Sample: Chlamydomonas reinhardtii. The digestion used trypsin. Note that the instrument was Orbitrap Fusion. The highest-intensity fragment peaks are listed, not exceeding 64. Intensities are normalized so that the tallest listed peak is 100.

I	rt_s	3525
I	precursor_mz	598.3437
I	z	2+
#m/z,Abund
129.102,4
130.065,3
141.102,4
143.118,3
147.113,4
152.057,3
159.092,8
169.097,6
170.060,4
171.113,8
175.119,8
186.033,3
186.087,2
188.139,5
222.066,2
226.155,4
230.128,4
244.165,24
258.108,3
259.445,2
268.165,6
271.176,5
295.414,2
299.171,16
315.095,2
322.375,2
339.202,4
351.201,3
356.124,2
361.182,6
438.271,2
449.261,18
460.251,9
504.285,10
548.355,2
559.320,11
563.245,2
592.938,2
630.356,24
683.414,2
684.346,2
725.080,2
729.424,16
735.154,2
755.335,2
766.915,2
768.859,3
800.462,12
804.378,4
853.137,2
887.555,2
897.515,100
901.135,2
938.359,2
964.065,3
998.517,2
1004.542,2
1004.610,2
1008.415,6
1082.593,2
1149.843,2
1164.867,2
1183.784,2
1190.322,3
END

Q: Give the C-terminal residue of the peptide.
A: R (arginine).

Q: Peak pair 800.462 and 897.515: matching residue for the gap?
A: Delta = 97.053; match: proline (P) (residue mass 97.053).

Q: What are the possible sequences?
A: LGQPAVAVVADR
Est. probability: 99%

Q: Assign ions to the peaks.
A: {"y9": 897.515, "y6": 630.356, "y9^2+": 449.261, "b3": 299.171, "y7": 729.424, "y8": 800.462, "y5": 559.320, "y10-18^2+": 504.285, "y4": 460.251, "y1": 175.119, "b2": 171.113, "internal PAV": 268.165, "y3": 361.182, "internal PA": 169.097, "a3": 271.176, "internal PAVA": 339.202, "internal PA-28": 141.102, "a2": 143.118, "internal GQ": 186.087, "y11": 1082.593, "internal PAVAV": 438.271, "b11-17": 1004.542}

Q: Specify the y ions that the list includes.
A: y1, y3, y4, y5, y6, y7, y8, y9 and y11.

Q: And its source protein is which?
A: Fungal lipase-type domain-containing protein (CHLRE_09g390615v5, A0A2K3DE56), residues 178 to 189.

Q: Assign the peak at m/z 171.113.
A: m/z 171.113 is b2: the first 2 residues (LG), charge 1+.

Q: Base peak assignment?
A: The peak at m/z 897.515 is the ion y9, which here means the last 9 residues (PAVAVVADR), charge 1+.